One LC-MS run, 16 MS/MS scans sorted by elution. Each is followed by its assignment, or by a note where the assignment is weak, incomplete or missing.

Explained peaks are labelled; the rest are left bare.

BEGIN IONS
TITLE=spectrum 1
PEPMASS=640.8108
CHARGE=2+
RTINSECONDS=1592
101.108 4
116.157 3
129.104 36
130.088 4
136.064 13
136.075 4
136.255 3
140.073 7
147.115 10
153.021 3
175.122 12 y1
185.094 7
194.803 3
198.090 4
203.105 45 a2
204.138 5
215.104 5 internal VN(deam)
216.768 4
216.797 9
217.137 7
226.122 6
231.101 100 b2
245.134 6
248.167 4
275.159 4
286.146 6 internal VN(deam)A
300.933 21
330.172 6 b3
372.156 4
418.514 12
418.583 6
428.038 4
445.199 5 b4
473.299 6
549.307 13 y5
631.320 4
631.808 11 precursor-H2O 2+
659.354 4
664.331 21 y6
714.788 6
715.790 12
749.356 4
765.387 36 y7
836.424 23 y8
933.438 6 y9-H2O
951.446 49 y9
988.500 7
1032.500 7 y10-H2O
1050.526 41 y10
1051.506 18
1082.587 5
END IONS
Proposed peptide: TEVN(deam)ATDTTATR 0.99

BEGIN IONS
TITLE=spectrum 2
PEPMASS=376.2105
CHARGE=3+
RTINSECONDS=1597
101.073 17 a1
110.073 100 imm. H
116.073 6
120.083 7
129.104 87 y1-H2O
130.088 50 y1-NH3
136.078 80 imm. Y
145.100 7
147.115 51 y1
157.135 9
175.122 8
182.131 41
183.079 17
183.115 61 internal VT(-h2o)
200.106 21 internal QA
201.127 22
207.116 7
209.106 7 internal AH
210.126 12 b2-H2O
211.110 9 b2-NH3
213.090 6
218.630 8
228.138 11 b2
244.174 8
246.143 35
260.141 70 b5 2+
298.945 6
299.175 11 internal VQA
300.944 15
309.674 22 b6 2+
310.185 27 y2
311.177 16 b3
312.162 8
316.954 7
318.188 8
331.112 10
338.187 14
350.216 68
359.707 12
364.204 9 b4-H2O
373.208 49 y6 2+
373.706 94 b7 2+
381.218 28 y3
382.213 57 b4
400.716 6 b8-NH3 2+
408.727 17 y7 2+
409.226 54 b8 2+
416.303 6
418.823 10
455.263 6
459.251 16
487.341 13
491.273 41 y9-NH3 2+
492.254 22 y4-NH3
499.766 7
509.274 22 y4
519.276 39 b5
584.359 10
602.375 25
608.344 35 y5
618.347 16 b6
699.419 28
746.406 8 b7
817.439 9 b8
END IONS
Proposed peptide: QVT(-h2o)AHVQAYK 0.85; alternatively another sequence or form 0.15

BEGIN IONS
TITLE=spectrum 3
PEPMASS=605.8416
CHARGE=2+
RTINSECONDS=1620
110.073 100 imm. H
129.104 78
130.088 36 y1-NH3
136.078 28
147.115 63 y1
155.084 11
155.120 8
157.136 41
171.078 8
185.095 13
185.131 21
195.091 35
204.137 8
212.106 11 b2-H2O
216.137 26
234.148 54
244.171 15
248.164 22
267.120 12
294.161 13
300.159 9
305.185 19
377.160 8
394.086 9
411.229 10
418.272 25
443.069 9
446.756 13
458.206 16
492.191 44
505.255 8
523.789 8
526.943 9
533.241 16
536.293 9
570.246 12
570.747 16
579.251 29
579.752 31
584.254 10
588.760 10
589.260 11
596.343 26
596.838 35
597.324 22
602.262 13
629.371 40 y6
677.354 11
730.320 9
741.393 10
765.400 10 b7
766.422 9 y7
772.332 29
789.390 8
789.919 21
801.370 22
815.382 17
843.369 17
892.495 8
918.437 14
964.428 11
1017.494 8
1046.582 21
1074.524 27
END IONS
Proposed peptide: QTLTHPSGQLK as its M+1 isotope 0.40; alternatively another sequence or form 0.60

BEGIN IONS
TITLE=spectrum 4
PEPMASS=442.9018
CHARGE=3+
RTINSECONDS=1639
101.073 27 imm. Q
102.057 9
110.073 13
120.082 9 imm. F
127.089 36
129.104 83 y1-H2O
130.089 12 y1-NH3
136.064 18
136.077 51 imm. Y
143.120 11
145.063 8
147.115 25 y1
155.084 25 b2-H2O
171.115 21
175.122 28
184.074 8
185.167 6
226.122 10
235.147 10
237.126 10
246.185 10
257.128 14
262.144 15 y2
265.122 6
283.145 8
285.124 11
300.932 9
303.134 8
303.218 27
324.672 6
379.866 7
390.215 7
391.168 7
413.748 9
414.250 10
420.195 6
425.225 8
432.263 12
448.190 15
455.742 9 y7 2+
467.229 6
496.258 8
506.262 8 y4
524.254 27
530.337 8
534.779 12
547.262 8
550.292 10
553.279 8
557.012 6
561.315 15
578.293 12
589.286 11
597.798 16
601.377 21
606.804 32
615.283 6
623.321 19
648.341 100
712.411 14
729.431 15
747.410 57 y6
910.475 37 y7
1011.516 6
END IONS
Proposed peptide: ATMLYQLPFN(deam)K 0.98

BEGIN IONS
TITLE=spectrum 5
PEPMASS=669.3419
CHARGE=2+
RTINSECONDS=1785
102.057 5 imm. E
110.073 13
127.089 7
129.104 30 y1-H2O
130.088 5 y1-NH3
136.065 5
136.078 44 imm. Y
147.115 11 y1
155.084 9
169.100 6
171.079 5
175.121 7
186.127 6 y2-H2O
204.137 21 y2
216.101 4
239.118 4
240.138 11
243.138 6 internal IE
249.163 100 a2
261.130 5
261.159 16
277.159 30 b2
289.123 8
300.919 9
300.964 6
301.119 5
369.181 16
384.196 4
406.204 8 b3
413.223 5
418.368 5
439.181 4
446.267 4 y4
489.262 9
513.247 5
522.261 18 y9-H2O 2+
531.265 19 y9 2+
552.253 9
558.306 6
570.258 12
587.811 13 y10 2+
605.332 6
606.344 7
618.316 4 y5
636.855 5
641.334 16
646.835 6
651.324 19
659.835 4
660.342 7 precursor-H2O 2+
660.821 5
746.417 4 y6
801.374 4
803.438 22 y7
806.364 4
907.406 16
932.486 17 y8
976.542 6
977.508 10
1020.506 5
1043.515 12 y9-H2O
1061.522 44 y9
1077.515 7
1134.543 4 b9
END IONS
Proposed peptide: YIEEGKD(cam)LEGK 0.50; alternatively YIEEGK(cam)DLEGK 0.20; alternatively another sequence or form 0.30
The fragments leave the site open.

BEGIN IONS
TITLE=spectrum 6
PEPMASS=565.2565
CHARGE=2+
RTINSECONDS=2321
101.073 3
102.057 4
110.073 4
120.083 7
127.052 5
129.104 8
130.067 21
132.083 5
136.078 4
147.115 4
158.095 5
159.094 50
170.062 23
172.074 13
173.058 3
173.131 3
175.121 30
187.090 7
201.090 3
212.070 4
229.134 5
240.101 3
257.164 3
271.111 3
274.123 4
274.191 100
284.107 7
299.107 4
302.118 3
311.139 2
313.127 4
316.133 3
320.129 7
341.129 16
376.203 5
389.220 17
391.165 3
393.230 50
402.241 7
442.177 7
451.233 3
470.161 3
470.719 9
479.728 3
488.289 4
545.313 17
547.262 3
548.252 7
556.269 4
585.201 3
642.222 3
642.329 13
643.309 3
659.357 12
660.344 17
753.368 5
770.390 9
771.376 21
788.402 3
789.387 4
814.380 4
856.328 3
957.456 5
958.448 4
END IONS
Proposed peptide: unidentified

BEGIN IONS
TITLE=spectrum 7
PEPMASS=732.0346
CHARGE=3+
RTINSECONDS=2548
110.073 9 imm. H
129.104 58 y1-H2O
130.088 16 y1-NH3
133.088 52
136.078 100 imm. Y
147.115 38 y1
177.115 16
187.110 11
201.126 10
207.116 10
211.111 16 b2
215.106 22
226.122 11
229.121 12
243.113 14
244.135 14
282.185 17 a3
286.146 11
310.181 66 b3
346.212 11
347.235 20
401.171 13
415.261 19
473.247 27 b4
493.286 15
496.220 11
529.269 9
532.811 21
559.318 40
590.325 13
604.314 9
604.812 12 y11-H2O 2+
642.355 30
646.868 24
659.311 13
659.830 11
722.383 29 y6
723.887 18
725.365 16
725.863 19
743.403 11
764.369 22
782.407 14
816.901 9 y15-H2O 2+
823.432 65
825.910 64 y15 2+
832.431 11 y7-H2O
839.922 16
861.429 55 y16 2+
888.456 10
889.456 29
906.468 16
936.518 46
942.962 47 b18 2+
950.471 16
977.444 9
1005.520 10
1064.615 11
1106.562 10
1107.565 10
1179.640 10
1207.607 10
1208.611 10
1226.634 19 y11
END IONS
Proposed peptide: LN(-nh3)VYAGTEHPHAAQSPVEYK 0.40; alternatively another sequence or form 0.60

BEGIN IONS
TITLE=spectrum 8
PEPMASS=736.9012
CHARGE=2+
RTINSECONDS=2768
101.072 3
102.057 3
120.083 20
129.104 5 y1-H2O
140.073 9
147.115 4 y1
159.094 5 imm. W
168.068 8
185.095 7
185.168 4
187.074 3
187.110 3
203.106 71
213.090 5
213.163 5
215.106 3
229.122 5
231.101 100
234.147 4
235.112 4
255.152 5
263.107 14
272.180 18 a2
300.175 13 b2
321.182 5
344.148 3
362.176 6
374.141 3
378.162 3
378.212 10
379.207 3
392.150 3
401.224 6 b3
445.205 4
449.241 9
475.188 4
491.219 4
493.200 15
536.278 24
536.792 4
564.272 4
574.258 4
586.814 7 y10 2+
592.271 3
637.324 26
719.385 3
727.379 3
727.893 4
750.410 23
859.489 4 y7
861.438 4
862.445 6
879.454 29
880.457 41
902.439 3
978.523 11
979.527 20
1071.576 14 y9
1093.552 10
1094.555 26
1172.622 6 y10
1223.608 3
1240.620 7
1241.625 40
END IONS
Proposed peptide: WLTPDGNWINKK as its M+1 isotope 0.40; alternatively another sequence or form 0.60

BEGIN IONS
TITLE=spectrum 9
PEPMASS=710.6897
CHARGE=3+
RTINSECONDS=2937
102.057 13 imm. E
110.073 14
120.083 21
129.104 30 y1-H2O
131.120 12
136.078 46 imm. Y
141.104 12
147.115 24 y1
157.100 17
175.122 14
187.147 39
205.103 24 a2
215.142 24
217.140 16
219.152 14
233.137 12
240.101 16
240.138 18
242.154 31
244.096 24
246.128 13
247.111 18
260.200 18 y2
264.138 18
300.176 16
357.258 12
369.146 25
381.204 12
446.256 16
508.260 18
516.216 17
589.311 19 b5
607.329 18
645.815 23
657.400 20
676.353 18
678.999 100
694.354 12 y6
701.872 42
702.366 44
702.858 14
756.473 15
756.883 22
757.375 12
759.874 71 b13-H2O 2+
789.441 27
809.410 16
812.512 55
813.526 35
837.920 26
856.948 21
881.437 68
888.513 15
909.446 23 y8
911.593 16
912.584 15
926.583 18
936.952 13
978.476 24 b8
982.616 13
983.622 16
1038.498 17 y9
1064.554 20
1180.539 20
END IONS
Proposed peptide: TMDKLPEYLETNTM(ox)ADLK as its M+1 isotope 0.90

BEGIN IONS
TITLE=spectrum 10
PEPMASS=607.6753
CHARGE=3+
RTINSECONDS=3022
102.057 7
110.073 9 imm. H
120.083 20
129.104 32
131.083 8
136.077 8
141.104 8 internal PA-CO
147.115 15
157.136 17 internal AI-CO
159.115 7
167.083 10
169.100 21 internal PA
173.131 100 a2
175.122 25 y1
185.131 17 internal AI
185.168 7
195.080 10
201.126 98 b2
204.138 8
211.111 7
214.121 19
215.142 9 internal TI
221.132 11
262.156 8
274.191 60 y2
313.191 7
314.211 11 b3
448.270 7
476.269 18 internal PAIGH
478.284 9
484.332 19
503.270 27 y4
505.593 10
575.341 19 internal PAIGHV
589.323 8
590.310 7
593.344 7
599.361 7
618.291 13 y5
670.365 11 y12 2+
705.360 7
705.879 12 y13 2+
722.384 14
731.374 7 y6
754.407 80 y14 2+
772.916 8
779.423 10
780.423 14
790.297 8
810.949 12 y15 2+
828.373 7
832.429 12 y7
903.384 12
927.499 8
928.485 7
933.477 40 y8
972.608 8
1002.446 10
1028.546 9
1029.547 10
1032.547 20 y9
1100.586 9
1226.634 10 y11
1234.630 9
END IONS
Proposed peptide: SIIPAIGHVTTIDNDVR 0.99

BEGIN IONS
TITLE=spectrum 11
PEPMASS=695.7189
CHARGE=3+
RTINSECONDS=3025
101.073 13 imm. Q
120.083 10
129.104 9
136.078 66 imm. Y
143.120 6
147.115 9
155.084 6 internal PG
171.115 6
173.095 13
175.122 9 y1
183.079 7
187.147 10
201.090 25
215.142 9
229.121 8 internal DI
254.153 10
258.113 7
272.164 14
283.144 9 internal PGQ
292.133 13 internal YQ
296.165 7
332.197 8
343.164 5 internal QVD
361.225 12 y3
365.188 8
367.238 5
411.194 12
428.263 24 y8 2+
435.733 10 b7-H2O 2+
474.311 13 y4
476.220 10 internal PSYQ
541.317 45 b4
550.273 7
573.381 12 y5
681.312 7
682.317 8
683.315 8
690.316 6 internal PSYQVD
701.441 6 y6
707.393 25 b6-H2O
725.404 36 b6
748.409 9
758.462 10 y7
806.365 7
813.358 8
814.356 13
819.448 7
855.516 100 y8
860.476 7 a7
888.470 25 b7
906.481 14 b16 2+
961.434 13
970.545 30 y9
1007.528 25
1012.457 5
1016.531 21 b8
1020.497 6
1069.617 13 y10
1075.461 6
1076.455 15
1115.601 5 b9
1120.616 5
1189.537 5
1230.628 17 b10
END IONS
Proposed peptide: (cam)-RVDIPSYQVDPGQVISVR 0.60; alternatively RVD(cam)IPSYQVDPGQVISVR 0.05; alternatively another sequence or form 0.35
The fragments leave the site open.

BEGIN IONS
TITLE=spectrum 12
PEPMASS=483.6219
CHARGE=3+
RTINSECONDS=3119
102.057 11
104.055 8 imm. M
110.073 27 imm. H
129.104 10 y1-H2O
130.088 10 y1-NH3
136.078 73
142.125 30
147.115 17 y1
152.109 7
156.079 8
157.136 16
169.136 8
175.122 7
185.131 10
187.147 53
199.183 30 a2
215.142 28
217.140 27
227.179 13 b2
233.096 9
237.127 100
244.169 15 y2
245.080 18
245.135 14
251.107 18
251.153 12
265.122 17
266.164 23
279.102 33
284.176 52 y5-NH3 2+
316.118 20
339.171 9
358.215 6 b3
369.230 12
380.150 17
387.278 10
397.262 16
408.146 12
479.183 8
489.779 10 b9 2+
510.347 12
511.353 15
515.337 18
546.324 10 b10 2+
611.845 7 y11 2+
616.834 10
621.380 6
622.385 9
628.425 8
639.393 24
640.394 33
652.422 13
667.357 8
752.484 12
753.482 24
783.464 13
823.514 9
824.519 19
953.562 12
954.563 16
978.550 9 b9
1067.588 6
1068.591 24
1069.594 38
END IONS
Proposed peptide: ILMLAAN(deam)HILNPK 0.70; alternatively ILMLAANHILN(deam)PK 0.20
The fragments leave the site open.

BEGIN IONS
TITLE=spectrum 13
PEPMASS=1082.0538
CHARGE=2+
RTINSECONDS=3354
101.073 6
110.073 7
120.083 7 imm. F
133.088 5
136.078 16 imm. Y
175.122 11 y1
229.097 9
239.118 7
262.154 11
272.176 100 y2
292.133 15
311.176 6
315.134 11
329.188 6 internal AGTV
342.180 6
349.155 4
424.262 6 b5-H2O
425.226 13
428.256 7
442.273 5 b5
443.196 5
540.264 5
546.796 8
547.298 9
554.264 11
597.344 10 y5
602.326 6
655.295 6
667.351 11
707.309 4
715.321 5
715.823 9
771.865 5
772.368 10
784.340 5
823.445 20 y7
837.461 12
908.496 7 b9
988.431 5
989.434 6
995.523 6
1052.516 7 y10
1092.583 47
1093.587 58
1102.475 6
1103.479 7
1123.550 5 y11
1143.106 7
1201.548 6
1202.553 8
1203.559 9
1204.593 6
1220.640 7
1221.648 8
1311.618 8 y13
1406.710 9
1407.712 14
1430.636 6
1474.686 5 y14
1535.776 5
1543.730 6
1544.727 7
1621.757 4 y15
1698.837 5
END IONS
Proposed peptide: IAGTVVFYGMAGGDPEPIDPR as its M+1 isotope 0.99

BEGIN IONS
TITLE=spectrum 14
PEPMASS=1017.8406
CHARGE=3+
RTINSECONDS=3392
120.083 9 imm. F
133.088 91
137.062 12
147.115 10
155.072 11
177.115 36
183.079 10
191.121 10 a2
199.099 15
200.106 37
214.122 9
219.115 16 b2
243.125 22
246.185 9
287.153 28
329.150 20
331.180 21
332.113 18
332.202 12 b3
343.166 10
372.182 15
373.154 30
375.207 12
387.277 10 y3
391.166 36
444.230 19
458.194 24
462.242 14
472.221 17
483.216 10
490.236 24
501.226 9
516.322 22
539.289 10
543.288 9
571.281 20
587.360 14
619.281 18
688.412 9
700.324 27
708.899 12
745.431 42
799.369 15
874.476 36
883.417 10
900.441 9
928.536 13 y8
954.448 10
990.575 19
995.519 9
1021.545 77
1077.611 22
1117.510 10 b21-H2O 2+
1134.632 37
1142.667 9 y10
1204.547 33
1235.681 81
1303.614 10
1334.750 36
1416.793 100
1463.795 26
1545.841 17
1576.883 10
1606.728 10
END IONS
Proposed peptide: AFLAEMEGSC(cam)HMPVGGYATLENQGIVLR as its M+1 isotope 0.35; alternatively another sequence or form 0.65

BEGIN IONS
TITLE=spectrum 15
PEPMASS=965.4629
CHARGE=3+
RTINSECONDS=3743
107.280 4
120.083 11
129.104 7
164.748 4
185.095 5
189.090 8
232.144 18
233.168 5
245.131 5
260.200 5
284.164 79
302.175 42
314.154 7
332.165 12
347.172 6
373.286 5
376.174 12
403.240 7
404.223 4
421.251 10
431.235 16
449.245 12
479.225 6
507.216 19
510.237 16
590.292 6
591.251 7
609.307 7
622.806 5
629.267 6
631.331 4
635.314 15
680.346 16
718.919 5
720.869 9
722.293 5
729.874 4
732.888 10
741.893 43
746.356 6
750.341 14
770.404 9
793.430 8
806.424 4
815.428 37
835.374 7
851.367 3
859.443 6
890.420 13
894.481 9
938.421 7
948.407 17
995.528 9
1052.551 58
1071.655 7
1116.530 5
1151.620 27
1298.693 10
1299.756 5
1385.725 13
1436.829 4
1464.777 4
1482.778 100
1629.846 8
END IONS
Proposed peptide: unknown

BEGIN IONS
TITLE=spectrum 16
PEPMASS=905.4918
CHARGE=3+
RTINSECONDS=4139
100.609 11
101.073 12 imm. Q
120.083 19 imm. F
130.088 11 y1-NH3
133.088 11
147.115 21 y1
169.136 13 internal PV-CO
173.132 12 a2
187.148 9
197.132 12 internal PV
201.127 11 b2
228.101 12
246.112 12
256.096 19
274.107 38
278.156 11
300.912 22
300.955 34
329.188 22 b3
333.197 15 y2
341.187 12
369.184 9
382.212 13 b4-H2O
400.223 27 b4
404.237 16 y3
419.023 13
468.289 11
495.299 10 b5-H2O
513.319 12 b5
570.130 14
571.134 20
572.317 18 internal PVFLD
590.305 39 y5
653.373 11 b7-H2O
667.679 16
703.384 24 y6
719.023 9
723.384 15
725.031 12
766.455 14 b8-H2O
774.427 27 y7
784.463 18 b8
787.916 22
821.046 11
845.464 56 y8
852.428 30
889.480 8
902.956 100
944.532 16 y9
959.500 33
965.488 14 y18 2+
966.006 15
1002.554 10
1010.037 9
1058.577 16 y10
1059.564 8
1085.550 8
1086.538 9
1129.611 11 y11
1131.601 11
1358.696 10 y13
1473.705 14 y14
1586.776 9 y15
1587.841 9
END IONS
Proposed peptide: SLQALTGLPVFLDNDANVAALGEAWK as its M+1 isotope 0.99

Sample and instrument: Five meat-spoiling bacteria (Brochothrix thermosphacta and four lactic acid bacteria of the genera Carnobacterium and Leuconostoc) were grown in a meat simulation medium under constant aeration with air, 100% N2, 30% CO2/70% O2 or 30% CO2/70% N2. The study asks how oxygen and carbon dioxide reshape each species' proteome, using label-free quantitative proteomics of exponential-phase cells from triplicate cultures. Conditions of this sample: material: bacterial cells; medium: meat simulation medium; time: exponential growth phase. Protease for the digest: trypsin. Fragmentation was carried out by HCD, with Q Exactive HF-X as the instrument.